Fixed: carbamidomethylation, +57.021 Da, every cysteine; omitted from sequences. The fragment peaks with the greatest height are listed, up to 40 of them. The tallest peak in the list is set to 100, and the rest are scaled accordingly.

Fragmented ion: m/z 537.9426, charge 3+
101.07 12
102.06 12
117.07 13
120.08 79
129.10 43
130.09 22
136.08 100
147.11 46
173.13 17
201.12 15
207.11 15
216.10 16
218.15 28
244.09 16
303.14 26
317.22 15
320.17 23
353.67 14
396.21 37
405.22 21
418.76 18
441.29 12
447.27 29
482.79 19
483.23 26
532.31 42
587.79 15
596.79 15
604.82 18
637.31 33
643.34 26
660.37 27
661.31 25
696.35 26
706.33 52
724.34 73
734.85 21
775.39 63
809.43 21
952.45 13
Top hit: YRYPGSLDQSQVAK [confident, 99%]
Mods: none | Chemical formula: C71H110N20O23 | Calculated mass: 1610.8053 Da | Share of listed intensity explained: 66% | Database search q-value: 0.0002 | From protein: Beta-1,4 N-acetylgalactosaminyltransferase 1 (B4galnt1, Q09200) | Taxon: Mus musculus | Observed mass: 1610.806 Da
Ion assignments: 101.07 [immonium Q], 129.10 [y(1)-H2O], 130.09 [y(1)-NH3], 136.08 [immonium Y], 147.11 [y(1)], 201.12 [y(2)-NH3], 216.10 [internal QS], 218.15 [y(2)], 244.09 [internal DQ], 303.14 [b(2)-NH3], 317.22 [y(3)], 320.17 [b(2)], 353.67 [b(6)-H2O^2], 483.23 [b(3)], 532.31 [y(5)], 637.31 [b(5)], 643.34 [y(6)-NH3], 660.37 [y(6)], 696.35 [a(6)], 706.33 [b(6)-H2O], 724.34 [b(6)], 775.39 [y(7)], 952.45 [b(8)]

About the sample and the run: This sample is of Mus musculus origin. Sample conditions: genotype: wild type; material: intestine; extract: integral membrane fraction (carbonate-extracted); time: adult. The proteins had been digested by trypsin.